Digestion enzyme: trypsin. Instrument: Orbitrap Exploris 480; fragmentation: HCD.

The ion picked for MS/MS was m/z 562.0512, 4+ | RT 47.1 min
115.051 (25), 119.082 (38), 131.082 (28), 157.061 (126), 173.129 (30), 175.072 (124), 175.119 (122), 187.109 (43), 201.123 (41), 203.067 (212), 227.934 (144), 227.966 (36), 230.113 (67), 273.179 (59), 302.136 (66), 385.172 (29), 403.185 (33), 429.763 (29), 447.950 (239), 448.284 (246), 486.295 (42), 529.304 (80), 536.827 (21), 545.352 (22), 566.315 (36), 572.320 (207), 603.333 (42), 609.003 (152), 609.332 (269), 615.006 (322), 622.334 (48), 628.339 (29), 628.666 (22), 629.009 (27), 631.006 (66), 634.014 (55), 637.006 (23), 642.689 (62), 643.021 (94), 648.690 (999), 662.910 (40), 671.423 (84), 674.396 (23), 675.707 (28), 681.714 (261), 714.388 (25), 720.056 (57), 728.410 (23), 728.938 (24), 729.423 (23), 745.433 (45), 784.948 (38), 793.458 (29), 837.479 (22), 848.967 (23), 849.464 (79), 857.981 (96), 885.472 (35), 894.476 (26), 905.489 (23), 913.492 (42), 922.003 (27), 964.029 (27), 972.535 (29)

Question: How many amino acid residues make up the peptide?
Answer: The peptide is 19 residues long.

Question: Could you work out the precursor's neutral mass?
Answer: The value is 2244.176 Da, the product of (m/z − 1.00728) and 4.

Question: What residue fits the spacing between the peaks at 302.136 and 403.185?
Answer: Delta = 101.049; match: threonine (T) (residue mass 101.048).

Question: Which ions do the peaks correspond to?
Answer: y1 +R = 175.119, y4 +TIR = 545.352, y4^2 = 273.179, y5 +E = 674.396, y6 +A = 745.433, y7^2 +I = 429.763, y9^2 +TL = 536.827, y11^2 +LR = 671.423, y11^3 = 447.950, y12^2 +D = 728.938, y13^2 +E = 793.458, y13^3 = 529.304, y14^2 +E = 857.981, y14^3 = 572.320, y15^2 +Q = 922.003, y15^3 = 615.006, y16^2 +T = 972.535, y16^3 = 648.690, y17^3 +V = 681.714, y18^3 +D = 720.056, b2 +SD = 203.067, b3 +V = 302.136, b4 +T = 403.185, y6-NH3 = 728.410, y11-NH3^2 = 662.910, y13-NH3^2 = 784.948, y14-H2O^2 = 848.967, y14-NH3^2 = 849.464, y15-NH3^2 = 913.492, y16-NH3^2 = 964.029, b4-H2O = 385.172, a2 = 175.072, int VT-CO = 173.129, int VT = 201.123, int TQ = 230.113, y11^3 M+1 = 448.284

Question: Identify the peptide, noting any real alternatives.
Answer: SDVTQEEDLRTLIAETIRR, very high, 99%

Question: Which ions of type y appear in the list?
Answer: y1, y4, y5, y6, y7, y9, y11, y12, y13, y14, y15, y16, y17 and y18.